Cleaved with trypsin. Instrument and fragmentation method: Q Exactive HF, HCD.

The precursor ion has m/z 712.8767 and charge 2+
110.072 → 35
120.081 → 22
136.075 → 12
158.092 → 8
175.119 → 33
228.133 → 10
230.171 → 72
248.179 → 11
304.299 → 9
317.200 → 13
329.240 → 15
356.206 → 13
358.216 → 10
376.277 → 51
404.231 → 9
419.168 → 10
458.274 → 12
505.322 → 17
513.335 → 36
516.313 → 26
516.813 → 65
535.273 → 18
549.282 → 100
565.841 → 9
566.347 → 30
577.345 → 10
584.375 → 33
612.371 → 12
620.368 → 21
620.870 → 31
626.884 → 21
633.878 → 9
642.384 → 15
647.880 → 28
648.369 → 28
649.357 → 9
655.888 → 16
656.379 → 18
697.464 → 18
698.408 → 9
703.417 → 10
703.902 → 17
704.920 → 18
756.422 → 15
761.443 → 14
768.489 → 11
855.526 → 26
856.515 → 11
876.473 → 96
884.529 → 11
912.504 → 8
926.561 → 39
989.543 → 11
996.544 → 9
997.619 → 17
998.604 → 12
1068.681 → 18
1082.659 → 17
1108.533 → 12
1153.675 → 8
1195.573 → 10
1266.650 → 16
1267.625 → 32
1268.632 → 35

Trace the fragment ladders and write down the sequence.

Precursor: m/z 712.8767; charge: 2+; neutral mass: 1423.739 Da.

y series, read from the C-terminus, beginning at water plus a proton (19.018):
y1 175.119: +156.101 = R
y(n) 549.282: +374.163 = residues left unassigned
y(n) 1108.533: +559.251 = residues left unassigned
End of the y ladder to MH+: 316.21 = S with the terminal +229.16

Here is the b series, read from the N-terminus and starting from a proton (1.007):
b1 317.200: +316.193 = S with the terminal +229.16
b2 404.231: +87.031 = S
b3 535.273: +131.042 = M
b4 648.369: +113.096 = L/I
b5 761.443: +113.074 = L/I
b6 876.473: +115.030 = D
b7 989.543: +113.070 = L/I
Last b ion to whole peptide (MH+, less water): 417.19 = residues left unassigned

From b 989.543, y 175.119 and the neutral mass: 261.09 = a gap that could be C(+57.02) + T, or F + N, or M(+15.99) + N

Putting the steps together: [TMT6plex]-SSMLLDL(261.09 Da)R. This is not a full sequence. L stands for leucine or isoleucine, which have the same mass.

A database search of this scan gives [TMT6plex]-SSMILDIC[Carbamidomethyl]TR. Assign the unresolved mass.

- C[Carbamidomethyl]T: calculated 261.078, observed 261.09
Its calculated mass is 1423.737 Da, and the precursor gives 1423.739.

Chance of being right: 99%
What each peak is:
  158.09 y1-NH3
  175.12 y1
  230.17 whole tag
  317.20 b1
  358.22 int MIL
  404.23 b2
  419.17 y3-NH3
  535.27 b3
  549.28 y4
  648.37 b4
  761.44 b5
  876.47 b6
  989.54 b7
  1108.53 y9